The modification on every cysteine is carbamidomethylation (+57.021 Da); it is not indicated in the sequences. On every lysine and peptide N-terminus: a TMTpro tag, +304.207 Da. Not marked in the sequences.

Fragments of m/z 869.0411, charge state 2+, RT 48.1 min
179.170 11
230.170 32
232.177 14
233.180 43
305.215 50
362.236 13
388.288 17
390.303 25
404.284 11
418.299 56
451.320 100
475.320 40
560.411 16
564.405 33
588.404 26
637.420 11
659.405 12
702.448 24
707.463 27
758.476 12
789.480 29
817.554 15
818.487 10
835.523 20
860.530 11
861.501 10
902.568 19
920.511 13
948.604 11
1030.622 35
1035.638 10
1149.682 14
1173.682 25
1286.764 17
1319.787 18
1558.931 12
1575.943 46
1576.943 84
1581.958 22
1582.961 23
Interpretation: LGINSLQE(+14.02)LK
Conf.: probable
Competing matches: none found
Modifications: methylation on E8
Molecular formula: C66[13C]14H139N15[15N]4O22
Monoisotopic mass: 1736.0693 Da
Matched intensity: 59%
Protein's organism: Homo sapiens
Observed mass: 1736.068 Da
Fragment matches: 451.32: y1+, 564.41: y2+, 707.46: y3+, 835.52: y4+, 948.60: y5+, 1035.64: y6+, 1149.68: y7+, 1319.79: y9+, 418.30: b1+, 475.32: b2+, 588.40: b3+, 702.45: b4+, 789.48: b5+, 902.57: b6+, 1030.62: b7+, 1173.68: b8+, 1286.76: b9+, 390.30: a1+, 560.41: a3+, 860.53: p-NH3++, 305.22: cleaved tag

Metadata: In terms of species, the sample is from Homo sapiens. The sample: material: cells; health: childhood B cell precursor acute lymphoblastic leukemia; extract: soluble protein after heat treatment; fraction: 56. Enzyme used for proteolysis: trypsin. The spectra come from Q Exactive HF, and fragmentation was by HCD.